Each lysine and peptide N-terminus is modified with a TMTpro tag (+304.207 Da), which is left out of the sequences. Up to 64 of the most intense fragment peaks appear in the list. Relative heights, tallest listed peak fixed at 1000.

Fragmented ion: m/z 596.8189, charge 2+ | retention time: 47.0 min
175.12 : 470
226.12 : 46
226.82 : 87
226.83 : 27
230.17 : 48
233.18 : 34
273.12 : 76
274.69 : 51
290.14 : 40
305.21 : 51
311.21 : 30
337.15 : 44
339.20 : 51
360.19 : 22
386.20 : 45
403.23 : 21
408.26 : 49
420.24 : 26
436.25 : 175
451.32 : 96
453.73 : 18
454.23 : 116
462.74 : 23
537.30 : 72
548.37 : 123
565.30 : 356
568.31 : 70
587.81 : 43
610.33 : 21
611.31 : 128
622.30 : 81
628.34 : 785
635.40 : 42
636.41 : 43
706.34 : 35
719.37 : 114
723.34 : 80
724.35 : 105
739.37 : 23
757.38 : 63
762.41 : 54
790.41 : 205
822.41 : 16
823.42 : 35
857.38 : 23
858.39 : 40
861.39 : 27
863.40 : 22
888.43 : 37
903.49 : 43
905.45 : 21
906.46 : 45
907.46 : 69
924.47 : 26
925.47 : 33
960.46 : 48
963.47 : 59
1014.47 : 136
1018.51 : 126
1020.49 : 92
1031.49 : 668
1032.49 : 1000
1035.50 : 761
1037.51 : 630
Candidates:
- MEPGALDR [99%]
Formula: C44[13C]7H86N12[15N]2O16S
Precursor mass error: -0.8 ppm
Intensity explained: 39%
Backbone bonds with an ion: 6 of 7
Ions assigned:
y6 628.34
y1 175.12
b2 565.30
b5 790.41
b1 436.25
y6-NH3 611.31
b7 1018.51
PGALD internal 454.23
b4 719.37
y2-NH3 273.12
a2 537.30
y7 757.38
a5 762.41
cleaved tag 305.21
PGAL internal 339.20
a1 408.26
PGA internal 226.12
y3-NH3 386.20
b6 903.49
parent-H2O++ 587.81
y2 290.14
y7-H2O 739.37
y6-H2O 610.33
y3 403.23

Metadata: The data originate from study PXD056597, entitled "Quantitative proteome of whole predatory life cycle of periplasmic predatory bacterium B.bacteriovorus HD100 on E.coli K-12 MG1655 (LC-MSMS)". Source species: Bdellovibrio bacteriovorus HD100. The sample: strain: HD100 and K-12 MG1655; material: cell pellet; genotype: wild type; medium: Ca/HEPES buffer. Peptides were generated by digestion with trypsin. Instrument used: Orbitrap Fusion Lumos.